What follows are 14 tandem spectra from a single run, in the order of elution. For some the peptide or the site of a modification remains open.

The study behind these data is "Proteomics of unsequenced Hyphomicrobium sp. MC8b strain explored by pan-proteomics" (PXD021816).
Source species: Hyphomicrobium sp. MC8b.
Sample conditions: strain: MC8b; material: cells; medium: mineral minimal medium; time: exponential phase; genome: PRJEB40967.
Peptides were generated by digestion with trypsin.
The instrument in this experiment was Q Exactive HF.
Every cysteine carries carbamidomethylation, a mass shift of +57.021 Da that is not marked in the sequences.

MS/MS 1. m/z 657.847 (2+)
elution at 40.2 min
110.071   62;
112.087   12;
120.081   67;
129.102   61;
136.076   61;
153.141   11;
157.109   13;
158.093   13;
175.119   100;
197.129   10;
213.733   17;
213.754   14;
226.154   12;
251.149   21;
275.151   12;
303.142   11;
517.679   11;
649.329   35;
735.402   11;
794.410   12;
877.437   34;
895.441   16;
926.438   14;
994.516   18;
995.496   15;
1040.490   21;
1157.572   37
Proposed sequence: RYVCLANYVR with an M+1 precursor, probability 0.99
Fragment assignments:
ion	m/z
R-17 immonium	112.087
Y immonium	136.076
y1-18	157.109
y1-17	158.093
y1	175.119
b2-17	303.142
y6	735.402
b7	877.437
y7	895.441
y8	994.516
b8	1040.490
y9	1157.572

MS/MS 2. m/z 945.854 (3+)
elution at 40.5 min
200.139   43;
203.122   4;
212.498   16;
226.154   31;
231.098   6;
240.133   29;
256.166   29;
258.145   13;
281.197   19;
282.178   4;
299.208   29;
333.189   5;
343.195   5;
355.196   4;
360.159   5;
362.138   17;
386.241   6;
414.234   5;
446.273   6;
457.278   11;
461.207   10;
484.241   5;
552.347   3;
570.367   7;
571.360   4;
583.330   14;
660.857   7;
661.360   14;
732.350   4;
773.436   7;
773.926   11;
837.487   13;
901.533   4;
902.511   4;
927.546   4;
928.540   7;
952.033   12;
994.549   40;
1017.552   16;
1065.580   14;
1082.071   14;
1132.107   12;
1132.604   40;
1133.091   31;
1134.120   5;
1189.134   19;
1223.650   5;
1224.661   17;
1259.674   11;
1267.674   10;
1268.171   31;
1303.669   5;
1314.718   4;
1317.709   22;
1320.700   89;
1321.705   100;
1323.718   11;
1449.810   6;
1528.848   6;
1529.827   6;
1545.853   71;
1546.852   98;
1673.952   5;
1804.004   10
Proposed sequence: AKVSPITGM[Oxidation]VEKPKQGTAPSNLHITGR with an M+2 precursor, probability 0.80
Fragment assignments:
ion	m/z
b2	200.139
b3-18	281.197
b3-17	282.178
b3	299.208
y3	333.189
internal EKP	355.196
b4	386.241
y4	446.273
y5	583.330
b9-64	837.487
y9	994.549
y10	1065.580
y12	1223.650
y23^2	1224.661
y24^2	1268.171
y25^2	1317.709
b26-17^2	1321.705

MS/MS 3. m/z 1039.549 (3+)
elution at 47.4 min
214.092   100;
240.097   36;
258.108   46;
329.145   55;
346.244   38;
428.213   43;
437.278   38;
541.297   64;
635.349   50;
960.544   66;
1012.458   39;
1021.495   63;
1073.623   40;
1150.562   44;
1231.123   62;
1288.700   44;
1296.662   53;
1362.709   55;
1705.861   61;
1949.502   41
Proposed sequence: VAEQIIYGREHLNTGASSDISQATNIAKK with an M+2 precursor, probability 0.90
Fragment assignments:
ion	m/z
internal EQ-18	240.097
internal EQ	258.108
internal AEQ	329.145
y3	346.244
b4	428.213
b5	541.297
y9	960.544
b19^2	1021.495
y10	1073.623
y23^2	1231.123
b11	1296.662
y13	1362.709
y17	1705.861

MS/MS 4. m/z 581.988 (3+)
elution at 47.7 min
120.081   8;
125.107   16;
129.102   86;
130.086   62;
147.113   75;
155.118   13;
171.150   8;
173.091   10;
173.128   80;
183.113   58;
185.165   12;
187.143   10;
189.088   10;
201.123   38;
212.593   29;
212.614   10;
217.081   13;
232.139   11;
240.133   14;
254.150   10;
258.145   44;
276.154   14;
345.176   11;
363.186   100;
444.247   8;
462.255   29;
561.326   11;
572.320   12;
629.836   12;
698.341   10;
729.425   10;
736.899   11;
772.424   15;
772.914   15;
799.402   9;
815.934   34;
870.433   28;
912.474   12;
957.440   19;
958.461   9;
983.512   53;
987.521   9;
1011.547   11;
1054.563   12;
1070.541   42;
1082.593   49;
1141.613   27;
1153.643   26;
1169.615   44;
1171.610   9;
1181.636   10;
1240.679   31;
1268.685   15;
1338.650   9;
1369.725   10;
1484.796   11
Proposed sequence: no confident match

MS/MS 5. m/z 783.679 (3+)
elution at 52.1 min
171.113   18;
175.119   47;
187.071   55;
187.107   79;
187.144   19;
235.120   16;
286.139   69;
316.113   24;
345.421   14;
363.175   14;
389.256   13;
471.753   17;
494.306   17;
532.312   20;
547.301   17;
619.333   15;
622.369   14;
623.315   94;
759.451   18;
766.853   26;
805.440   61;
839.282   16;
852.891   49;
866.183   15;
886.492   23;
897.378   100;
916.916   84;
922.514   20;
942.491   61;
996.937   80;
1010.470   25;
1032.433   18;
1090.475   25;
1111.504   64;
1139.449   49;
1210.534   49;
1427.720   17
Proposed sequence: VADACGAGDAAASVTINCPTSYR plus a sodium ion in place of a proton (+21.982 Da), site not determined, probability 0.90
Fragment assignments:
ion	m/z
b2	171.113
y1	175.119
internal AD	187.071
internal SV	187.107
b3	286.139
y5	623.315
b9	839.282
y16^2	852.891
y7	897.378
y18^2	916.916
y19^2	996.937
y8	1010.470
y20^2	1032.433
y9	1111.504
b13	1139.449

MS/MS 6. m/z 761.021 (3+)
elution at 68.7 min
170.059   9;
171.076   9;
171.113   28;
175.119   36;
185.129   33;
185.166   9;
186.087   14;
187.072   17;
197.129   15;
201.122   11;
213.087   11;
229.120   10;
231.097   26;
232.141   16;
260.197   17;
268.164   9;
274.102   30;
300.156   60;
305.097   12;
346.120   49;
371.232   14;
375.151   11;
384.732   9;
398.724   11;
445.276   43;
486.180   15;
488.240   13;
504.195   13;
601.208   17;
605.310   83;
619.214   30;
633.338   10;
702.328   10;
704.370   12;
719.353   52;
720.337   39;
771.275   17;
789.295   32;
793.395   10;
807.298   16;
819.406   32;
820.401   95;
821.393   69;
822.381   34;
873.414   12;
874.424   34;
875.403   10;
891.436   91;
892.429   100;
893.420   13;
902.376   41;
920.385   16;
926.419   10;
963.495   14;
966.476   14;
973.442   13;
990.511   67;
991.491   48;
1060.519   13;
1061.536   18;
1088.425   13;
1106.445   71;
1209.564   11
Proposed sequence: SGETEDSTIADLAVATNCGQIK with an M+1 precursor, probability 0.45 or SGETEDSTIADLAVATN[Deamidated]CGQIK, probability 0.15
Deamidation and a 13C precursor both add about 1 Da.
Fragment assignments for the first candidate:
ion	m/z
internal AV	171.113
internal IA	185.129
internal GQ	186.087
internal GE	187.072
internal DL-28	201.122
internal ET-18	213.087
internal DL	229.120
internal ET	231.097
y2	260.197
b3	274.102
internal IAD	300.156
internal CGQ	346.120
y3-17	371.232
b4	375.151
y4	445.276
b5-18	486.180
b5	504.195
b6-18	601.208
y5	605.310
b6	619.214
y6-17	702.328
y6	719.353
b8-18	789.295
b8	807.298
y7	820.401
y8-18	873.414
y8-17	874.424
y8	891.436
b9-18	902.376
b9	920.385
y9	990.511
y10	1061.536
b11-18	1088.425
b11	1106.445

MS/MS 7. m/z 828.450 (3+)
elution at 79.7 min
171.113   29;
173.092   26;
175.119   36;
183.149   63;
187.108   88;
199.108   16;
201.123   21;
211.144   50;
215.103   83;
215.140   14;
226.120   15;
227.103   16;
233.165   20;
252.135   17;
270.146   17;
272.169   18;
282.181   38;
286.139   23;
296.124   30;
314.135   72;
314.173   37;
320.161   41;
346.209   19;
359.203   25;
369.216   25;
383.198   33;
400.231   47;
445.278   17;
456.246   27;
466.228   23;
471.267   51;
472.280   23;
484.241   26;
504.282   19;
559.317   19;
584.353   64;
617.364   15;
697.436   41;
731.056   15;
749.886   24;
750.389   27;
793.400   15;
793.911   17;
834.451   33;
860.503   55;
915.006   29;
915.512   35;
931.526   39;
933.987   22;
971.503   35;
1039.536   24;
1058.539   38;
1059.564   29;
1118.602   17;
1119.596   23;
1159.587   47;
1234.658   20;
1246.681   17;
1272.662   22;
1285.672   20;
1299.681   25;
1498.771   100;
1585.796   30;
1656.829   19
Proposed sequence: TAFIALLKYEDGTQAYILAPQR with an M+1 precursor, probability 0.60 or TAFIALIKYEDGTQAYILAPQR with an M+1 precursor, probability 0.35
Leucine and isoleucine cannot be told apart here.
Fragment assignments for the first candidate:
ion	m/z
b2	173.092
y1	175.119
internal LAP	282.181
b3	320.161
y3	400.231
internal FIAL	445.278
y4	471.267
b5	504.282
y5	584.353
b6	617.364
y6	697.436
y7	860.503

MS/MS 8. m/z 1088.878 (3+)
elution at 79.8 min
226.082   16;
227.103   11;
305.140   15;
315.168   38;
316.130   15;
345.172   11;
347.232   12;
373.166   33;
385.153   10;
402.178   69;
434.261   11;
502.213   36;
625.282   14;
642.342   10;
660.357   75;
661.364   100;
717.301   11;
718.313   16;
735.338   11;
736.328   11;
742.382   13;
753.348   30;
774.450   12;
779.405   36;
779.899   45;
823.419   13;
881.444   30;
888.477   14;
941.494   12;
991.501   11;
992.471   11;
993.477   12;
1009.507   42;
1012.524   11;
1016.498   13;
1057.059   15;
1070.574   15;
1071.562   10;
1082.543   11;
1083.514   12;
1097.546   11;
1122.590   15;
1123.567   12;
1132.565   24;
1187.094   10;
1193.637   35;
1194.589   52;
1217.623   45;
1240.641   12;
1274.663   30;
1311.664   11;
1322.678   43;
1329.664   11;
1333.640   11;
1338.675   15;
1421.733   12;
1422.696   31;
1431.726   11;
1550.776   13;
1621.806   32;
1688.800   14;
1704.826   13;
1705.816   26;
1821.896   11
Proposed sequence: SQWWEIGLANEKAQ[Deamidated]AEVEAIQKQYEDAK with an M+1 precursor, probability 0.50 or SQWWEIGLAN[Deamidated]EKAQAEVEAIQKQYEDAK with an M+1 precursor, probability 0.40
Fragment assignments for the first candidate:
ion	m/z
y3-18	315.168
internal WE	316.130
internal WW-28	345.172
internal WW	373.166
b3-17	385.153
b3	402.178
internal WWE	502.213
y5	625.282
b5	717.301
y6-18	735.338
y6-17	736.328
y6	753.348
y7	881.444
y8-18	991.501
y8-17	992.471
y8-17 13C	993.477
y8	1009.507
precursor-18^3	1082.543
y9	1122.590
y20-18^2	1123.567
y20^2	1132.565
y10	1193.637
y22^2	1217.623
b23-17^2	1311.664
y11	1322.678
y24-18^2	1329.664
y24^2	1338.675
y12	1421.733
y25-18^2	1422.696
y25^2	1431.726
y13	1550.776
y14	1621.806
y16	1821.896

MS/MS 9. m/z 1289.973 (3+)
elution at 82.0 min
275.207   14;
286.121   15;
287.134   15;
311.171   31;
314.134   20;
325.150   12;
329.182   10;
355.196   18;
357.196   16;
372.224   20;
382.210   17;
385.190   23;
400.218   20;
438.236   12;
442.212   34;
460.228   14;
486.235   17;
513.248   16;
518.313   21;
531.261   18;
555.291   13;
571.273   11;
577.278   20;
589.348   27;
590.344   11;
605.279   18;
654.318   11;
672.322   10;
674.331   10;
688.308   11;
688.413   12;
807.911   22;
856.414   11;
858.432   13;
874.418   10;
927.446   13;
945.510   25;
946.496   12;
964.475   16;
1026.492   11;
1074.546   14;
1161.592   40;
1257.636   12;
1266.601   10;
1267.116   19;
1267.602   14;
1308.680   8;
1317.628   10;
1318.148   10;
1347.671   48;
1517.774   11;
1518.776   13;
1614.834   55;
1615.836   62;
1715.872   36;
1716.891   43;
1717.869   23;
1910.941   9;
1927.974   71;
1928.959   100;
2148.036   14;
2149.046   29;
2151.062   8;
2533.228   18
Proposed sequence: ASAGLMLTEATSVTPMGVGYPDTP[Oxidation]GIWSDEQVAGWKK with an M+1 precursor, probability 0.60 or ASAGLMLTEATSVTPM[Oxidation]GVGYPDTPGIWSDEQVAGWKK with an M+1 precursor, probability 0.15 or ASAGLMLTEATSVTPMGVGYPDTPGIW[Oxidation]SDEQVAGWKK with an M+1 precursor, probability 0.10
Positional isomers that this scan does not fully resolve.
Fragment assignments for the first candidate:
ion	m/z
y2	275.207
internal PMG	286.121
b4	287.134
internal PDT	314.134
internal SAGL	329.182
a5	372.224
b5-18	382.210
internal PMGV	385.190
b5	400.218
internal PMGVG	442.212
b6-18	513.248
y4	518.313
b6	531.261
y5	589.348
internal PMGVGY	605.279
y6	688.413
b9-18	856.414
b9	874.418
b10-18	927.446
y8	945.510
y23^2	1267.602
y24^2	1318.148
b18	1717.869

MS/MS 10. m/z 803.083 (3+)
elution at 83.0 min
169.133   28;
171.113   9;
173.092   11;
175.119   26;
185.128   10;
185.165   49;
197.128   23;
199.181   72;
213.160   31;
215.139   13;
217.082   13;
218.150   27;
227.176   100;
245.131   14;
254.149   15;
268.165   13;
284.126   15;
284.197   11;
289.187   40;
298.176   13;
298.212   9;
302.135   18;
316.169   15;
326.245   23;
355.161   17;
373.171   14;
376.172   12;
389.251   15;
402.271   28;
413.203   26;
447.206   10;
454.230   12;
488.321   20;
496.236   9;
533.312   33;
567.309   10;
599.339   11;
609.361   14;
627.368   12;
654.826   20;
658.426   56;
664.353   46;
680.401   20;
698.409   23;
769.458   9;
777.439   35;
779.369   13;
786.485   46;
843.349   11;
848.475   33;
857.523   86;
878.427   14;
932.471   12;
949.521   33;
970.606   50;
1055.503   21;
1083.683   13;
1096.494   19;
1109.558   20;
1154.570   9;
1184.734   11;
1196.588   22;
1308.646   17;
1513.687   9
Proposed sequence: LLVATEAPVTDTSCTALM[Dioxidation]LLAGK, probability 0.35
Fragment assignments:
ion	m/z
a2	199.181
b2	227.176
internal APV	268.165
internal LLA	298.212
b3	326.245
internal ATEA	373.171
b6-18	609.361
b6	627.368
y6	664.353
b7-18	680.401
b7	698.409
y7	777.439
y8	848.475
y9	949.521
y10	1109.558
y11	1196.588
y14	1513.687

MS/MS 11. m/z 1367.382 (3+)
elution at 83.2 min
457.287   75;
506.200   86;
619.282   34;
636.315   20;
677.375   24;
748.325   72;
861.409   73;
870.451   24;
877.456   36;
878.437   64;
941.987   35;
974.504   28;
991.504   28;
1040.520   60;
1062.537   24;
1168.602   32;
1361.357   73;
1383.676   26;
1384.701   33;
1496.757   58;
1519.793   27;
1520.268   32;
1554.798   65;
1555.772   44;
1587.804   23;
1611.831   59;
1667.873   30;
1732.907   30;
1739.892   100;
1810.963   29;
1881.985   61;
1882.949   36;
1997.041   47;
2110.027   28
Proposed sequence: QQHEIELIASENIVSQAVLDAAGSVLTNKYAEGYPGKR with an M+1 precursor, probability 0.85
Fragment assignments:
ion	m/z
y4	457.287
b4-17	506.200
b5-17	619.282
b5	636.315
y6	677.375
b6-17	748.325
b7-17	861.409
y16^2	870.451
y8	877.456
b7	878.437
b8-17	974.504
b8	991.504
y9	1040.520
b9	1062.537
y10	1168.602
precursor-17^3	1361.357
y12	1383.676
y13	1496.757
y30^2	1554.798
b14-17	1587.804
b30^2	1611.831
y32^2	1667.873
y16	1739.892
y17	1810.963
y18	1881.985
y19	1997.041

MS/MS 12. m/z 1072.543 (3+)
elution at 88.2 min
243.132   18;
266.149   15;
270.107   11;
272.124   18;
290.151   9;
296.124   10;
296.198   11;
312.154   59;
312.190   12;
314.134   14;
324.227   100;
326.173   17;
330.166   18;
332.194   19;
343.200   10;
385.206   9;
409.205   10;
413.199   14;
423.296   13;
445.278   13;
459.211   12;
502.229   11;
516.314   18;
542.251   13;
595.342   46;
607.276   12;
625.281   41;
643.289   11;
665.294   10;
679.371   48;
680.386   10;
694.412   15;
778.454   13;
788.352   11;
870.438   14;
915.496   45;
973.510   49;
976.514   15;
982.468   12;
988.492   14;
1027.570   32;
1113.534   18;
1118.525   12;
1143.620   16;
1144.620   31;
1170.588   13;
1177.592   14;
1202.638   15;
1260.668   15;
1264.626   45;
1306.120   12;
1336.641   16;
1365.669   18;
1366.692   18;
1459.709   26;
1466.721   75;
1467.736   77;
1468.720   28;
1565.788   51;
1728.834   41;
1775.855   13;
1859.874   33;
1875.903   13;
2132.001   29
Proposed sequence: ESLETSPIIVGNVM[Oxidation]YVTTSFDHVYALNAK with an M+1 precursor, probability 0.60 or ESLETSP[Oxidation]IIVGNVMYVTTSFDHVYALNAK with an M+1 precursor, probability 0.35
Positional isomers that this scan does not fully resolve.
Fragment assignments for the first candidate:
ion	m/z
b3-18	312.154
internal PII	324.227
b3	330.166
y3	332.194
internal PIIV	423.296
y4	445.278
b4	459.211
y5	516.314
b5-18	542.251
y6	679.371
y7	778.454
y8	915.496
y21-18^2	1170.588
y10	1177.592
y11	1264.626
y12	1365.669
y13	1466.721
y13 13C	1467.736
b14-18	1468.720
y14	1565.788
y15	1728.834
y16	1875.903

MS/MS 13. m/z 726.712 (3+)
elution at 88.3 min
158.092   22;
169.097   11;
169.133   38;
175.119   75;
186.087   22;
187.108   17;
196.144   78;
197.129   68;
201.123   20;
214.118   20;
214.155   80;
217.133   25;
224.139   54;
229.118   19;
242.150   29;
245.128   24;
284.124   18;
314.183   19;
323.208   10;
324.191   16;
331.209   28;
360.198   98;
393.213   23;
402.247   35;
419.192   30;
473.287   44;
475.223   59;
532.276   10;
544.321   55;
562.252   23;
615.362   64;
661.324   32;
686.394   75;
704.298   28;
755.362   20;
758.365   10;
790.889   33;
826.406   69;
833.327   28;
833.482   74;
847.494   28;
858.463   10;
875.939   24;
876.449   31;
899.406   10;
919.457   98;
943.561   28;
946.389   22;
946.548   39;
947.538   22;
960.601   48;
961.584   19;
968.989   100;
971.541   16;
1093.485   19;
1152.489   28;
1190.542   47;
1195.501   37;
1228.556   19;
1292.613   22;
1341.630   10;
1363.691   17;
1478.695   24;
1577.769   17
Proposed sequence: not identified

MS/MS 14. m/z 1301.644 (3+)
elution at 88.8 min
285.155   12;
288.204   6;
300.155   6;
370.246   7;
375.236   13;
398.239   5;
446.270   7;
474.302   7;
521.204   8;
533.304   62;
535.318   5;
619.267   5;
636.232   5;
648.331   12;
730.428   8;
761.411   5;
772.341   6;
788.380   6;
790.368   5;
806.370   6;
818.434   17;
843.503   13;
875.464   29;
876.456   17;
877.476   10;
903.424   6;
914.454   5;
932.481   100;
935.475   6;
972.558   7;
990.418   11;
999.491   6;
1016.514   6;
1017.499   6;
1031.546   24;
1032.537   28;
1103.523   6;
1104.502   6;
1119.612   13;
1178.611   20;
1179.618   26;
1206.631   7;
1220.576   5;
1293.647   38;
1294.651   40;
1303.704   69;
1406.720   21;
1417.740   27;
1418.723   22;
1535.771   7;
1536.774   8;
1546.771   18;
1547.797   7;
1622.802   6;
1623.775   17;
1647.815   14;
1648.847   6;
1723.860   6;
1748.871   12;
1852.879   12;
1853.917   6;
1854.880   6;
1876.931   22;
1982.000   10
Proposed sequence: SQQDSFLPYMEDGTITLVGATTENPSFELNAAVLSR with an M+1 precursor, probability 0.90
Fragment assignments:
ion	m/z
y3	375.236
y4	474.302
internal PYME	521.204
internal PYMED	636.232
y7	730.428
b7	806.370
y8	843.503
b8	903.424
y9	972.558
y10	1119.612
y11	1206.631
y12	1303.704
y13	1417.740
y27^2	1418.723
y14	1546.771
y15	1647.815
y16	1748.871
y18	1876.931